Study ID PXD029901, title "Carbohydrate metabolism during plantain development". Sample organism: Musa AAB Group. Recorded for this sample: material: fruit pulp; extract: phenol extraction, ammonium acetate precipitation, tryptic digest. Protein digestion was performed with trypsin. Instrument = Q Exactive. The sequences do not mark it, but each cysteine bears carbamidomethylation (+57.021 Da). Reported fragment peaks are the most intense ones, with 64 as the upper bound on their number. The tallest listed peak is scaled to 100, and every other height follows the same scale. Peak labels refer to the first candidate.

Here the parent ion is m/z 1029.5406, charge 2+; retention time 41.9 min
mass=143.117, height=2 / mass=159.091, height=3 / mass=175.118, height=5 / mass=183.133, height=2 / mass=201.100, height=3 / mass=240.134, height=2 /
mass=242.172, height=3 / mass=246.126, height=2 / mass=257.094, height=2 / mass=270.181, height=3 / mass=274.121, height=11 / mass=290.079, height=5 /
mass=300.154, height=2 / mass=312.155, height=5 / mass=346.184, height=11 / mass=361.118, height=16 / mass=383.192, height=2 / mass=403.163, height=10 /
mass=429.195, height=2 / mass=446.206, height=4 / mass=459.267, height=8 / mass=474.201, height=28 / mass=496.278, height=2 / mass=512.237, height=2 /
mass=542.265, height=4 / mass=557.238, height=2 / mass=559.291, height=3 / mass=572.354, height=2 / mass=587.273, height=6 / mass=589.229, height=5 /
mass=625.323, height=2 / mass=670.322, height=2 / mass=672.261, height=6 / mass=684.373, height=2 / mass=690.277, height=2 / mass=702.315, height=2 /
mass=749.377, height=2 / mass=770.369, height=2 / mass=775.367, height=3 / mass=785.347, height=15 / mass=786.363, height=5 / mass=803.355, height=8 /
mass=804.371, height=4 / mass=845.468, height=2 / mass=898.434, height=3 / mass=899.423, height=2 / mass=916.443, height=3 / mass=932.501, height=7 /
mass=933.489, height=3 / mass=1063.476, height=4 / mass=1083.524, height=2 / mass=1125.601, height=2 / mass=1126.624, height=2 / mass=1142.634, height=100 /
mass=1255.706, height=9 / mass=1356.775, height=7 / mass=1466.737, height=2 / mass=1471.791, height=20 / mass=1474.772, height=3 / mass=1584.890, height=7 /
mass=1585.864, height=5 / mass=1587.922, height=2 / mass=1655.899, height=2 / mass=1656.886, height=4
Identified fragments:
y1 175.118
a2 246.126
b2 274.121
internal CE 290.079
internal AID 300.154
y3 346.184
internal CEA 361.118
b3 403.163
internal EAID 429.195
a4 446.206
y4 459.267
b4 474.201
y5 572.354
internal PLSCLI 684.373
b6 702.315
a7 775.367
b7-H2O 785.347
b7 803.355
y7 845.468
b8-H2O 898.434
b8 916.443
y8 932.501
y10-NH3 1125.601
y10 1142.634
y11 1255.706
y12 1356.775
y13 1471.791
y14 1584.890
y15 1655.899
Likeliest peptide: ICEAIDTIPLSCLIIGNR - 99%
Mods: only the fixed ones | Molecular formula: C88H152N24O28S2 | Error: +0.8 ppm | Explained intensity: 74% | Cleavages seen: 13 of 17 | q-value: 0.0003 | Neutral mass: 2057.067 Da | Stretches of unproven order: I1-C2, P9-L10, C12-L13, G16-N17